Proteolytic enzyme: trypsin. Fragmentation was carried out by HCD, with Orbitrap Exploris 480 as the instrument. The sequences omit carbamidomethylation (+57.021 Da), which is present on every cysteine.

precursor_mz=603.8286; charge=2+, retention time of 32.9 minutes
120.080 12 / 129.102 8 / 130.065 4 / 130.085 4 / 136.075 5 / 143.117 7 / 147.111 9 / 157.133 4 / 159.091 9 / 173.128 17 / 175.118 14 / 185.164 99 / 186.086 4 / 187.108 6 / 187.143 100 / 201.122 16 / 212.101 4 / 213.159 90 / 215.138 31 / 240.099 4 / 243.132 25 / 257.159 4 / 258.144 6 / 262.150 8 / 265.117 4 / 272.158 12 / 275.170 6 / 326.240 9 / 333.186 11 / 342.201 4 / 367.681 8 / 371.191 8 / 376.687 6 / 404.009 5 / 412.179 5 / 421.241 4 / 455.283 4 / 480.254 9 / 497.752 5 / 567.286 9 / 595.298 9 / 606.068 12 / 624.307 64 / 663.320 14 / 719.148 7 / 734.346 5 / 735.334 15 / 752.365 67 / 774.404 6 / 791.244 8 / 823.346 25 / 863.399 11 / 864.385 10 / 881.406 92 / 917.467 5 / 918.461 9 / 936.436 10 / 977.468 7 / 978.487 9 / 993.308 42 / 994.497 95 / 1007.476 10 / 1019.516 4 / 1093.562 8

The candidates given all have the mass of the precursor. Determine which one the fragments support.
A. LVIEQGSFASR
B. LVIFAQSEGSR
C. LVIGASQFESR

A, LVIEQGSFASR.

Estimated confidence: secure
Labelled peaks:
120.080,imm. F
175.118,y1+
185.164,a2+
186.086,internal QG
213.159,b2+
215.138,internal IE-CO
243.132,internal IE
262.150,y2+
326.240,b3+
333.186,y3+
342.201,internal VIE
367.681,y7-H2O++
371.191,internal IEQ
376.687,y7++
455.283,b4+
480.254,y4+
497.752,y9++
567.286,y5+
624.307,y6+
735.334,y7-NH3+
752.365,y7+
863.399,y8-H2O+
864.385,y8-NH3+
881.406,y8+
977.468,y9-NH3+
994.497,y9+
1093.562,y10+